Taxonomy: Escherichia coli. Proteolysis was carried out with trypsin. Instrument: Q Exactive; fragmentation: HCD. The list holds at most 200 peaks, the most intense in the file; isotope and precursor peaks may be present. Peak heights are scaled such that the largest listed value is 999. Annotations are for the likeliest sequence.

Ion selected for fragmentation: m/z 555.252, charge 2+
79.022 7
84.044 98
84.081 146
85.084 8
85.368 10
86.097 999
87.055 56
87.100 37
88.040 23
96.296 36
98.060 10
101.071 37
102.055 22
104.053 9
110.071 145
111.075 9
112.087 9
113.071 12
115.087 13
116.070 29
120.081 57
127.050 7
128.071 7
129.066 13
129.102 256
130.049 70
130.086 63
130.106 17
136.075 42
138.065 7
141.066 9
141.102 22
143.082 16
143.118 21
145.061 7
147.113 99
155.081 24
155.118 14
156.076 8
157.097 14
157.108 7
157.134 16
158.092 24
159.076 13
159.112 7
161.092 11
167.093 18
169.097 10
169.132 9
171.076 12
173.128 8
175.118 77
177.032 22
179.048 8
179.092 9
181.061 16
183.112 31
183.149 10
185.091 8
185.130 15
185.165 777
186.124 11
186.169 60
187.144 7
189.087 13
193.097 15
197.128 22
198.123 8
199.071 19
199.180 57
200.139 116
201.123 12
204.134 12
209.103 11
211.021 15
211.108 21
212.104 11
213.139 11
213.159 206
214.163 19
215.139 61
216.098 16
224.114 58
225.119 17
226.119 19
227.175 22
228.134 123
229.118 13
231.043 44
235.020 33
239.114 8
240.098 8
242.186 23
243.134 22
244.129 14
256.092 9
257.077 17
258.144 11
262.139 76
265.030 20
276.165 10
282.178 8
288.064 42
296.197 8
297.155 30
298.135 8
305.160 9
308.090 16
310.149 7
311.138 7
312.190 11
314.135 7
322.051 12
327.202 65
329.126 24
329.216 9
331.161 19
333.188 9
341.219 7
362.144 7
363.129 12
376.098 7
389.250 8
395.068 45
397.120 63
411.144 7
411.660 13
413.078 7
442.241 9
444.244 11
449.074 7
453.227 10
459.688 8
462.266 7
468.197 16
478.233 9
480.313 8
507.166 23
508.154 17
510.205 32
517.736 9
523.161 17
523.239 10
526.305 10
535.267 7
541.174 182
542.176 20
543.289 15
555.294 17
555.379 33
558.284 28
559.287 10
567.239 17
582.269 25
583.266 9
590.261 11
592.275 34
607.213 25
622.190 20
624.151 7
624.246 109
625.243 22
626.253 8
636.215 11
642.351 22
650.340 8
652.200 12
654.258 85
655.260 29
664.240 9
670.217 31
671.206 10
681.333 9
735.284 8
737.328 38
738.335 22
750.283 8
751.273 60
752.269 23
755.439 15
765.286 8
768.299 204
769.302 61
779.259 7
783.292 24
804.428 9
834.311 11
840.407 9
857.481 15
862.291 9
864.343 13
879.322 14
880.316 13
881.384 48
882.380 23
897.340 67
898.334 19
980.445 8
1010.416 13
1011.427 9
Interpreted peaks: y1+ at 147.113, y2+ at 262.139, y3+ at 670.217, y4+ at 783.292, y5+ at 897.340, y6+ at 1010.416, b2+ at 213.159, b3+ at 327.202, y1-H2O+ at 129.102, y1-NH3+ at 130.086, y2-H2O+ at 244.129, y3-H2O+ at 652.200, y4-H2O+ at 765.286, y5-H2O+ at 879.322, a2+ at 185.165, LN-CO internal at 200.139, LN internal at 228.134, LNL internal at 341.219, K-NH3 immonium at 84.081, L/I immonium at 86.097, N immonium at 87.055, D immonium at 88.040, K-NH3 immonium 13C at 85.084, L/I immonium 13C at 87.100, y1-H2O+ 13C at 130.106, a2+ 13C at 186.169, b2+ 13C at 214.163, y6+ 13C at 1011.427
Candidates:
1) VLNLC(+305.07)DK, 75%